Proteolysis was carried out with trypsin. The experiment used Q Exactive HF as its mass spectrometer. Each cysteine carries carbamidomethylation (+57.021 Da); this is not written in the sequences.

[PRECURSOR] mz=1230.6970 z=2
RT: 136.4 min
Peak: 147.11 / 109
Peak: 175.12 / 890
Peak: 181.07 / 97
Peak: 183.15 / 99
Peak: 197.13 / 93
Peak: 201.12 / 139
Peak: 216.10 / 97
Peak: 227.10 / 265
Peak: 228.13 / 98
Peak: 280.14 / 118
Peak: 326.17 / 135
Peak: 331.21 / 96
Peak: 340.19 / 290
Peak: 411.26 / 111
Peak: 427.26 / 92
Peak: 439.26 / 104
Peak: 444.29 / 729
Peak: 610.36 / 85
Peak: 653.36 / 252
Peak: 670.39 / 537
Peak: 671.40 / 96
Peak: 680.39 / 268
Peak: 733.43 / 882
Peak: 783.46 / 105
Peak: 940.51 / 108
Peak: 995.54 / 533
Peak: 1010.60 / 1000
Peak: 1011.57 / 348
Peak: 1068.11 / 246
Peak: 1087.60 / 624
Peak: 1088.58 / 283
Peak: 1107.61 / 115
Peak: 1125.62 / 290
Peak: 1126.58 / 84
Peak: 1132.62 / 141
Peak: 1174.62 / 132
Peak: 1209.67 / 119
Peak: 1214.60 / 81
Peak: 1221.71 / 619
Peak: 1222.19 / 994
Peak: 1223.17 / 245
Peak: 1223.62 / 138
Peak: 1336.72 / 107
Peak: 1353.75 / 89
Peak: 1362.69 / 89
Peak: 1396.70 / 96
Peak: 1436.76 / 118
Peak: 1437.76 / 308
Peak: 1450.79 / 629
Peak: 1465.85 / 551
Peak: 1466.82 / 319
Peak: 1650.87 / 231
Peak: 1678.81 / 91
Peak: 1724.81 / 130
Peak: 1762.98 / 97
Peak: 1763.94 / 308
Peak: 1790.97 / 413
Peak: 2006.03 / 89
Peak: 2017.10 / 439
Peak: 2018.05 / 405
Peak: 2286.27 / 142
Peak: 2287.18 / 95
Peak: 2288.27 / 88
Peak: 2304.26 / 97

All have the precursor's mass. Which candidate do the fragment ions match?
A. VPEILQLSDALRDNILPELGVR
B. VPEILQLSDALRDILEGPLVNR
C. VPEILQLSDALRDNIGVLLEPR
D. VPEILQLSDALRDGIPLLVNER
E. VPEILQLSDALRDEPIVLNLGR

A, i.e. VPEILQLSDALRDNILPELGVR. Matched fragment ions of the b and y series: 19 for A, 15 for B, 16 for C, 15 for D and 15 for E.

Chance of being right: 99%
Explained peaks:
175.12	y1 +R
331.21	y3 +GV
444.29	y4 +L
670.39	y6 +PE
1010.60	y9 +NIL
1125.62	y10 +D
1465.85	y13 +ALR
733.43	y13²⁺
1011.57	y18²⁺
1068.11	y19²⁺ +I
1132.62	y20²⁺ +E
197.13	b2 +VP
326.17	b3 +E
439.26	b4 +I
680.39	b6 +LQ
995.54	b9 +LSD
1450.79	b13
2017.10	b18
2286.27	b21 +LGV
427.26	y4-NH3
653.36	y6-NH3
1107.61	y10-H2O
1650.87	y15-NH3
1762.98	y16-H2O
1763.94	y16-NH3
411.26	a4
1221.71	precursor-H2O²⁺
1222.19	precursor-NH3²⁺
201.12	int. LS
227.10	int. PE
228.13	int. NI
340.19	int. PEI